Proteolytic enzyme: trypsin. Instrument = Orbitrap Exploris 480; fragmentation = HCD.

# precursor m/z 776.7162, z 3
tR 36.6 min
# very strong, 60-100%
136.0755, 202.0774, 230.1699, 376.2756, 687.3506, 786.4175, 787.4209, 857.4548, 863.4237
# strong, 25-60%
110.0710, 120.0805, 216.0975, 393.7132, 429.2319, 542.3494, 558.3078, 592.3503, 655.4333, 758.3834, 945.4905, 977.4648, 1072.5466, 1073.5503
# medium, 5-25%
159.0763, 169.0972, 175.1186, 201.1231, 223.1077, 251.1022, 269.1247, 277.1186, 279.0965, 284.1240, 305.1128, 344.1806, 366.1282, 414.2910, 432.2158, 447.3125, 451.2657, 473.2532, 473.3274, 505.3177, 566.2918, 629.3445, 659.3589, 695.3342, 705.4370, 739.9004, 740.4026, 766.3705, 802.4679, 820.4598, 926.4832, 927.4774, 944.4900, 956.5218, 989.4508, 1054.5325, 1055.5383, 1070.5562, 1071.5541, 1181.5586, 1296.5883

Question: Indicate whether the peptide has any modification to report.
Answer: Yes, this peptide has a TMT 6/10/11-plex tag on the N-terminus and oxidation on M5.

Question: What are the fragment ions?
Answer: {"imm(F)": 120.0805, "imm(Y)": 136.0755, "y1": 175.1186, "intact tag": 230.1699, "b2": 414.2910, "y7++": 432.2158, "y3": 451.2657, "b3": 542.3494, "y4": 566.2918, "b4": 655.4333, "y5": 695.3342, "y6": 766.3705, "b5": 802.4679, "y7": 863.4237, "y8": 977.4648, "y10": 1181.5586, "y11": 1296.5883}

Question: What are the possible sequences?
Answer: (tmt)-AIQLM(ox)TEDGFNPAEDYIR [99%]